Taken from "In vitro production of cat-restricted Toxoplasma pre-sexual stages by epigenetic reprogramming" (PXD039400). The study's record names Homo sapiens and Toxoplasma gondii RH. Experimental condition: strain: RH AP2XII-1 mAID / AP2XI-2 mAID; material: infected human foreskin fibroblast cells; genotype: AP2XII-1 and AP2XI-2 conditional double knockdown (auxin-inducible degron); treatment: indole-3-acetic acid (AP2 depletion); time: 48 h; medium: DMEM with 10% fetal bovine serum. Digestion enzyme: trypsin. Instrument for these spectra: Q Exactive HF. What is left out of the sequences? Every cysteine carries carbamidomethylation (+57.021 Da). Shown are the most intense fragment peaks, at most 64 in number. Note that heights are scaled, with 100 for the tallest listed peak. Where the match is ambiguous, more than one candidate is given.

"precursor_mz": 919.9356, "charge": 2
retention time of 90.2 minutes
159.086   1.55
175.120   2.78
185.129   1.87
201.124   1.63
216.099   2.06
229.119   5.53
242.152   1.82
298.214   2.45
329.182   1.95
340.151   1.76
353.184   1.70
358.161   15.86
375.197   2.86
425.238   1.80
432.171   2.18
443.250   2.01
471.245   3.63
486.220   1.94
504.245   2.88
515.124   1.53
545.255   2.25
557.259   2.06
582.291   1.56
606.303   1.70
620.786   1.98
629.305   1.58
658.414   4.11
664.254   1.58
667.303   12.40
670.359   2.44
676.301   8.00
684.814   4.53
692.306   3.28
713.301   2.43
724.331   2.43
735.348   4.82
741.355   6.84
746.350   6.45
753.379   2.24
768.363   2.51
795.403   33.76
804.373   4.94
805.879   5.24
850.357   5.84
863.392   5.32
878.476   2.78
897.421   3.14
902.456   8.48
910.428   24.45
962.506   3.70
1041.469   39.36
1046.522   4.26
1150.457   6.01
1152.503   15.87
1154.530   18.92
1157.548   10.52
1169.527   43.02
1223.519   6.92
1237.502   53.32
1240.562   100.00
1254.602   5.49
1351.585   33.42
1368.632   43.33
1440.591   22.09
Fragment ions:
| m/z | ion |
|---|---|
| 175.120 | y1 |
| 201.124 | a2 |
| 229.119 | b2 |
| 242.152 | LQ internal |
| 340.151 | b3-18 |
| 358.161 | b3 |
| 375.197 | y3 |
| 443.250 | a4 |
| 471.245 | b4 |
| 486.220 | DELQ internal |
| 504.245 | y4 |
| 620.786 | y10^2+ |
| 667.303 | y5 |
| 676.301 | y11-17^2+ |
| 684.814 | y11^2+ |
| 724.331 | b12-17^2+ |
| 741.355 | y12^2+ |
| 768.363 | b13^2+ |
| 795.403 | y6 |
| 805.879 | y13^2+ |
| 863.392 | y14^2+ |
| 910.428 | y7 |
| 1041.469 | y8 |
| 1152.503 | y9-17 |
| 1169.527 | y9 |
| 1240.562 | y10 |
| 1351.585 | y11-17 |
| 1368.632 | y11 |
Top candidate: LDELQAQMDKYEAER
Confidence: firm
Chemical formula: C77H123N21O29S; Theoretical neutral mass: 1837.8516 Da; Error: +2.7 ppm; Intensity explained: 67%; Bonds covered: 14 of 14; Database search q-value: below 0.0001; Protein match: Brf1p family coiled coil protein (BN1205_023200, B9PGI8); Observed mass: 1837.857 Da; Order taken from the database: none